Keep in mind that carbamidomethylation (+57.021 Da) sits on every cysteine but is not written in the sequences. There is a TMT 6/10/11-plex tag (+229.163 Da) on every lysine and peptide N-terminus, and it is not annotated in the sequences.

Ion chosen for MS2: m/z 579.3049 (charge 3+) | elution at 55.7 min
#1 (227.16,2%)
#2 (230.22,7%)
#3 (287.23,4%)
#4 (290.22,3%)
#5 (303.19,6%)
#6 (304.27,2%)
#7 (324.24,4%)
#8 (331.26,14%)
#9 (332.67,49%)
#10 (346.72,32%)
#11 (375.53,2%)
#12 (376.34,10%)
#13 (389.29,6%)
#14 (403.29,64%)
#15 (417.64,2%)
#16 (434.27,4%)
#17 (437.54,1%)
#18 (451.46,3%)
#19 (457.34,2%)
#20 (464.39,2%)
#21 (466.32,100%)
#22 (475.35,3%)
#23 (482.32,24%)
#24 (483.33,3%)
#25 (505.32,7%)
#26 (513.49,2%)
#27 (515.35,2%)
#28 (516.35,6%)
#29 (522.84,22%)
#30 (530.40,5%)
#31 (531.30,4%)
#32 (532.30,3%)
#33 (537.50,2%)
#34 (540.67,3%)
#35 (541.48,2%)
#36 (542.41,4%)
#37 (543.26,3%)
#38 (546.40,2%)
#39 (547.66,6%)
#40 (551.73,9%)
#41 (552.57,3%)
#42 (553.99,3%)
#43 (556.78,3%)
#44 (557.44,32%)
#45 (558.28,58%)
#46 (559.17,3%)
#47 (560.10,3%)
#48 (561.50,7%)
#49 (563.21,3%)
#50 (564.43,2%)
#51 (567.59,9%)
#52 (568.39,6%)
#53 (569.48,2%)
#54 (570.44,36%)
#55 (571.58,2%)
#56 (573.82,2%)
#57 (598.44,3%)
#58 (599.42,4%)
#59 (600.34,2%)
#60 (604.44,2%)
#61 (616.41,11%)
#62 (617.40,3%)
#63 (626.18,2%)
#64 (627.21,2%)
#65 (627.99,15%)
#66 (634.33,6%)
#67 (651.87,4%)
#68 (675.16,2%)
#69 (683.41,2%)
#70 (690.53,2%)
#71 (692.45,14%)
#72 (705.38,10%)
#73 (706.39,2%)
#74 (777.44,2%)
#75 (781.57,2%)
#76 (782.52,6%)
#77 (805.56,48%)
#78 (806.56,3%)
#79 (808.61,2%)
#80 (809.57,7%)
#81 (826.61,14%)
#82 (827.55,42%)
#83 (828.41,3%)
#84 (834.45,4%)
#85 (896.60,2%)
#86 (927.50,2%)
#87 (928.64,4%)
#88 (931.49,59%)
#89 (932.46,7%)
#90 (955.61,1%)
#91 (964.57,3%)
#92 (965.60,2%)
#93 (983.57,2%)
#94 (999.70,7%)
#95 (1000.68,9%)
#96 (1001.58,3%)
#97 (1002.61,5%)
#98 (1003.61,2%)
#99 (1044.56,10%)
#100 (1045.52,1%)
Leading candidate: DHPLLPEAEACVR
Confidence: secure
Theoretical neutral mass: 1734.8926 Da | Bond coverage: 9 of 12 | Protein: F-box DNA helicase 1 (FBH1, Q8NFZ0) | Location: 317-329 | Species: Homo sapiens | Residues whose order the peaks leave open: D1-H2, P3-L4, C11-V12
Matched peaks:
- 434.27: y3
- 505.32: y4
- 634.33: y5
- 705.38: y6
- 834.45: y7
- 931.49: y8
- 466.32: y8(2+)
- 1044.56: y9
- 522.84: y9(2+)
- 627.99: y11(2+)
- 482.32: b2
- 692.45: b4
- 346.72: b4(2+)
- 805.56: b5
- 403.29: b5(2+)
- 516.35: b7(2+)
- 551.73: b8(2+)
- 616.41: b9(2+)
- 651.87: b10(2+)
- 781.57: b12(2+)
- 570.44: y10-18(2+)
- 483.33: b2 M+1
- 706.39: y6 M+1
- 806.56: b5 M+1
- 932.46: y8 M+1
- 1045.52: y9 M+1

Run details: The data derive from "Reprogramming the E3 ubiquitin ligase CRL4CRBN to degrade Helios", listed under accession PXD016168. The analysed material came from Homo sapiens. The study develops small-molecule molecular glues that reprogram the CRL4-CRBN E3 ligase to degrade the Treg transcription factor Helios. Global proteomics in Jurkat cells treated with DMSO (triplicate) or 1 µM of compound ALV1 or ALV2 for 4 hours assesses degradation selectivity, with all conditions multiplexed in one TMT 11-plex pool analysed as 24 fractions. Sample conditions: run type: fraction series; strain: Jurkat; material: cells; health: T-cell acute lymphoblastic leukemia cell line; time: 4 hours; tmt channels: vehicle (DMSO) x3, ALV1 1 µM, ALV2 1 µM; fraction: 12. Digestion enzyme: trypsin. Run on Orbitrap Fusion Lumos, fragmented with CID. Fragments were measured at unit resolution, so match them within 0.5 m/z.